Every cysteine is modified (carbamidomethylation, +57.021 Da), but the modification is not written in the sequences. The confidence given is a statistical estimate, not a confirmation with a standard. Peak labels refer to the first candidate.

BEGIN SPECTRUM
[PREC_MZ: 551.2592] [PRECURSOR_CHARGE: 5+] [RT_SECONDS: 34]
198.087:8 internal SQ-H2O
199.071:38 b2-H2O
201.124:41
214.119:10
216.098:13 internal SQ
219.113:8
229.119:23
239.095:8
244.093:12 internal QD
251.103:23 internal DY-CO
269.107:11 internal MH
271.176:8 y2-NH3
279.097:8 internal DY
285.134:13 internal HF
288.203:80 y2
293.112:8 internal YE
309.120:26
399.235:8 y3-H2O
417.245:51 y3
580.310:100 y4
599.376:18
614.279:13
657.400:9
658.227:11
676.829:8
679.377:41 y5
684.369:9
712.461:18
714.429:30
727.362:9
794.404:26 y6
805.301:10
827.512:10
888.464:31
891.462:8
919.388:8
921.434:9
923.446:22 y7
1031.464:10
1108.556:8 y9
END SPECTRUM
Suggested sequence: ESQDYMHFLLHNEGKEDVYEIR, probability 0.90
PTMs: none | Calculated mass: 2751.2599 Da | Matched intensity: 59% | Bonds covered: 7 of 21 | Protein's organism: Helicobacter pylori | Observed mass: 2751.260 Da | Order taken from the database: E1-E13, G14-K15, I21-R22

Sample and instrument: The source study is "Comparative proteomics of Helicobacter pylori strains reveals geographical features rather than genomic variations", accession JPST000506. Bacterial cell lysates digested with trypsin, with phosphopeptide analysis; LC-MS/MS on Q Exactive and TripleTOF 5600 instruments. Experimental condition: organism: Helicobacter pylori. Proteolysis was carried out with trypsin.